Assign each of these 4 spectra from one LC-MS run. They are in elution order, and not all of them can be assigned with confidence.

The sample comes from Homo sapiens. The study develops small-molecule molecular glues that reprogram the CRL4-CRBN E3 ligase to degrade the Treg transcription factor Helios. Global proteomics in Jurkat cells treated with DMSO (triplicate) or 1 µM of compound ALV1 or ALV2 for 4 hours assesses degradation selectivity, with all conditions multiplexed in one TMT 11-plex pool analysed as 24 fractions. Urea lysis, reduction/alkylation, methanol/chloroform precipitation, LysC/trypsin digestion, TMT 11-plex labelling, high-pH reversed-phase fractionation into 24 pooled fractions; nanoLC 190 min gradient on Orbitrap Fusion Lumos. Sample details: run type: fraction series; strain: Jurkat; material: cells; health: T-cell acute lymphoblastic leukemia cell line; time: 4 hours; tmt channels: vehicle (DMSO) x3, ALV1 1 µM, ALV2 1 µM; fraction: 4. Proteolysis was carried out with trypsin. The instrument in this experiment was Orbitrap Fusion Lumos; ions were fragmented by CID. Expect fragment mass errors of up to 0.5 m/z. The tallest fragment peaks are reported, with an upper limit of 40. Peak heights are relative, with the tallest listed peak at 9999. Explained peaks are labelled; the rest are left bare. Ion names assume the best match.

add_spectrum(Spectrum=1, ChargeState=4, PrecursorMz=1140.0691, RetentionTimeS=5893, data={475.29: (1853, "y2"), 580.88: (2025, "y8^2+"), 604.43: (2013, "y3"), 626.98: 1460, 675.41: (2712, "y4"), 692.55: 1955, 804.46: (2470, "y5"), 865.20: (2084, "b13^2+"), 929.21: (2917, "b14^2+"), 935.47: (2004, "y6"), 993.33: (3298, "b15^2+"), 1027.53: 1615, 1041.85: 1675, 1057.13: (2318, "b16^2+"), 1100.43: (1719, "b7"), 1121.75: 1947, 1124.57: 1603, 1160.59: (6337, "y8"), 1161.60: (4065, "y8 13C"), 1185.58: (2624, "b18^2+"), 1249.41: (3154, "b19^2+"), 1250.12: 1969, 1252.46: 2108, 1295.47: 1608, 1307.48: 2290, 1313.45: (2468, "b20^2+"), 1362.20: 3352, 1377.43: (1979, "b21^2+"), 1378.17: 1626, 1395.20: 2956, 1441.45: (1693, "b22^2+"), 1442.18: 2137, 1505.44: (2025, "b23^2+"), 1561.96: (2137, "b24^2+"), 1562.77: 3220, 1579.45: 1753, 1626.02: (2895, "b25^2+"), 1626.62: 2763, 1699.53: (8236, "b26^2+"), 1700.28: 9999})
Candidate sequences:
- (+229.16)-TQHEEFVTSLAQQQQQQQQQQQQLQM(+15.99)PQMEAEVK(+229.16): confident
Monoisotopic mass: 4556.2430 Da
Precursor error: +0.9 ppm
Share of listed intensity explained: 58%
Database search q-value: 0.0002
From protein: Calcium homeostasis endoplasmic reticulum protein (CHERP, Q8IWX8)
Protein's organism: Homo sapiens
Measured neutral mass: 4556.247 Da

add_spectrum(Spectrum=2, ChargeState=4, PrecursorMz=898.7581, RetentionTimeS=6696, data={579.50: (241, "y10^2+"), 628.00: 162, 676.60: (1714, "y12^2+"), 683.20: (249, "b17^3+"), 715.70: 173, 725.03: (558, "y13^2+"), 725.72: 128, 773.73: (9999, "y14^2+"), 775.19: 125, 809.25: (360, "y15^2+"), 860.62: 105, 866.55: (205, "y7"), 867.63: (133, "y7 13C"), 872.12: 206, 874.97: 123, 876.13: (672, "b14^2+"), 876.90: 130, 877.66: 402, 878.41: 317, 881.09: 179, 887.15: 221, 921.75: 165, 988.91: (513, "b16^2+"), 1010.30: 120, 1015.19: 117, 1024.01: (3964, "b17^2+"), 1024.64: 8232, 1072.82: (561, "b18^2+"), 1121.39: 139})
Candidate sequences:
- (+229.16)-DHRPALLPTQPPVVPQAPPPPPPPPQQQPIR: fairly confident
Monoisotopic mass: 3591.0041 Da
Precursor error: -0.2 ppm
Share of listed intensity explained: 63%
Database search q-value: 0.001
From protein: RNA-binding protein 33 (RBM33, Q96EV2)
Protein's organism: Homo sapiens
Measured neutral mass: 3591.003 Da

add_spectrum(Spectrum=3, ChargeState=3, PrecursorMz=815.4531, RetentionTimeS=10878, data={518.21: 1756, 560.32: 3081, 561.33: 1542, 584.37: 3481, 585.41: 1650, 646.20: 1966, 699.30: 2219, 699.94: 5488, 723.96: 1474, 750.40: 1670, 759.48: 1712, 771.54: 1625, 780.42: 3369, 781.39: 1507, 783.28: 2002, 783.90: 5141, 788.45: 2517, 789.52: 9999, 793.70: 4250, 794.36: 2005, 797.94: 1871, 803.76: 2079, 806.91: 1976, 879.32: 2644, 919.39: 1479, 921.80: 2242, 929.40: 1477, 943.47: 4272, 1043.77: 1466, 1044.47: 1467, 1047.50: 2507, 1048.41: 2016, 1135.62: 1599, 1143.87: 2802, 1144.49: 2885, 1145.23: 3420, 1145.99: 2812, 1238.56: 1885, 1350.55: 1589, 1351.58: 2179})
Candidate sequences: unassigned
Measured neutral mass: 2443.337 Da

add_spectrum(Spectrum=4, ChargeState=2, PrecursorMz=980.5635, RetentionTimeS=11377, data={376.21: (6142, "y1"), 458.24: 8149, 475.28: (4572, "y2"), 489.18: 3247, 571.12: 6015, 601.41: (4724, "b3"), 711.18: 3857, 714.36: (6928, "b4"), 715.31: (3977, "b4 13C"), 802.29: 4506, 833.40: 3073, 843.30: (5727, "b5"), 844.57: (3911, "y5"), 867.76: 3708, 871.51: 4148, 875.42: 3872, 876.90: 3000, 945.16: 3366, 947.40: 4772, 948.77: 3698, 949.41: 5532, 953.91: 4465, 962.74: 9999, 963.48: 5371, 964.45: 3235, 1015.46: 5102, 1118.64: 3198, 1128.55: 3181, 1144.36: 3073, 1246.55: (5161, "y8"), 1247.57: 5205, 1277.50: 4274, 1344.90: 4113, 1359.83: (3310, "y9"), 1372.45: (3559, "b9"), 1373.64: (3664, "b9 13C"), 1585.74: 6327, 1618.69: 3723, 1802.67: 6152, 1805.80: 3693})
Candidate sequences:
- (+229.16)-EELLEC(+57.02)IQQLVK(+229.16): confident
Monoisotopic mass: 1959.1116 Da
Precursor error: +0.4 ppm
Share of listed intensity explained: 28%
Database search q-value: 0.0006
From protein: Branched-chain-amino-acid aminotransferase, cytosolic (BCAT1, P54687)
Protein's organism: Homo sapiens
Measured neutral mass: 1959.112 Da